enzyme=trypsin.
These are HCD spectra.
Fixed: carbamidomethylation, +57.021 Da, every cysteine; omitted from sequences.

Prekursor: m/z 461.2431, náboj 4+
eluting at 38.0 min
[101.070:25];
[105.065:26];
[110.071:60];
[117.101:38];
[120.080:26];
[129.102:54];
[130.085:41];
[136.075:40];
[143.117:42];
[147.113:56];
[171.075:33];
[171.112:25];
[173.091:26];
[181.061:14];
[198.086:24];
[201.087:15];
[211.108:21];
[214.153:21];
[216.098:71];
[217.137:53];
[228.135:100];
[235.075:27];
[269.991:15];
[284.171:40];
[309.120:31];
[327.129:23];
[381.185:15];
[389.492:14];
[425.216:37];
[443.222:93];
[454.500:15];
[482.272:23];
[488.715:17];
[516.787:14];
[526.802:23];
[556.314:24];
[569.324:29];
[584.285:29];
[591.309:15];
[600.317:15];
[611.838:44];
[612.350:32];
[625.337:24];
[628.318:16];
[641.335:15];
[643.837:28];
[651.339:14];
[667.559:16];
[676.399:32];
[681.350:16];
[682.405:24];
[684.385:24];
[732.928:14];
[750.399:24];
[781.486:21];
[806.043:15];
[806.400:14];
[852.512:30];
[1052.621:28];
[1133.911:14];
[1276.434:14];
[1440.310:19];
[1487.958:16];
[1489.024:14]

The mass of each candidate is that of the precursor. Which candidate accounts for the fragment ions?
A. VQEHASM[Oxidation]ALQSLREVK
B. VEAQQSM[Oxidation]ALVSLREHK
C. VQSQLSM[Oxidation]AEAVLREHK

C fits best. The counts of b and y ions that match are 2 for A, 7 for B and 11 for C.

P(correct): 99%
Labelled peaks: 147.11: y1, 284.17: y2, 569.32: y4, 682.41: y5, 781.49: y6, 852.51: y7, 526.80: y9²⁺, 600.32: y10²⁺, 643.84: y11²⁺, 228.14: b2, 443.22: b4, 556.31: b5, 129.10: y1-H2O, 130.09: y1-NH3, 482.27: y8-H2O²⁺, 591.31: y10-H2O²⁺, 611.84: y11-CH4SO²⁺, 211.11: b2-NH3, 425.22: b4-H2O, 625.34: b6-H2O, 101.07: immonium Q, 110.07: immonium H